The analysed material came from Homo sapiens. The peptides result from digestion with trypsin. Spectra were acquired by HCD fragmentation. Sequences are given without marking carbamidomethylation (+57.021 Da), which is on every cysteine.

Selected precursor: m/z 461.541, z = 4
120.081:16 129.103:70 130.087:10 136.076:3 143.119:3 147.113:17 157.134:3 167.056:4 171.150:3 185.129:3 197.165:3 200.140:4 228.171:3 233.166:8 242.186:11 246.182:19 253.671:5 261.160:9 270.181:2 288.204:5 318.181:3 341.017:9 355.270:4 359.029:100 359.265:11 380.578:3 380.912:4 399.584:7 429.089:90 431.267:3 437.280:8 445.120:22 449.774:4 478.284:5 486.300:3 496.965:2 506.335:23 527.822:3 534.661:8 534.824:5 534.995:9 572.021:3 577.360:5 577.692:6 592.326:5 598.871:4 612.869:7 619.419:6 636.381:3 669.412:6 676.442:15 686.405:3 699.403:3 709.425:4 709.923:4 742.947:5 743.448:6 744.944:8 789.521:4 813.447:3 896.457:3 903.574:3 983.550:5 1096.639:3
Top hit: LKIAKEEKNLGLFIVK [very high, 99%]
Modifications: none
Molecular formula: C87H151N21O22
Calculated mass: 1842.1343 Da
Cleavages seen: 12 of 15
Protein's organism: Homo sapiens
Precursor neutral mass: 1842.135 Da
Assigned peaks:
120.081 16 imm(F)
129.103 70 y1-H2O
130.087 10 y1-NH3
136.076 3 ?
143.119 3 ?
147.113 17 y1
157.134 3 ?
167.056 4 ?
171.150 3 ?
185.129 3 ?
197.165 3 ?
200.140 4 ?
228.171 3 y2-H2O
233.166 8 ?
242.186 11 b2
246.182 19 y2
253.671 5 y4²⁺
261.160 9 ?
270.181 2 ?
288.204 5 ?
318.181 3 GLF internal
341.017 9 ?
355.270 4 b3
359.029 100 ?
359.265 11 y3
380.578 3 ?
380.912 4 ?
399.584 7 ?
429.089 90 ?
431.267 3 LGLF internal
437.280 8 ?
445.120 22 ?
449.774 4 ?
478.284 5 ?
486.300 3 ?
496.965 2 y13³⁺
506.335 23 y4
527.822 3 b9²⁺
534.661 8 y14³⁺
534.824 5 ?
534.995 9 y14³⁺+i
572.021 3 ?
577.360 5 y15³⁺
577.692 6 y15³⁺+i
592.326 5 ?
598.871 4 ?
612.869 7 b11²⁺
619.419 6 y5
636.381 3 ?
669.412 6 b12²⁺
676.442 15 y6
686.405 3 ?
699.403 3 ?
709.425 4 y12²⁺
709.923 4 y12²⁺+i
742.947 5 b13²⁺
743.448 6 b13²⁺+i
744.944 8 y13²⁺
789.521 4 y7
813.447 3 ?
896.457 3 ?
903.574 3 y8
983.550 5 ?
1096.639 3 ?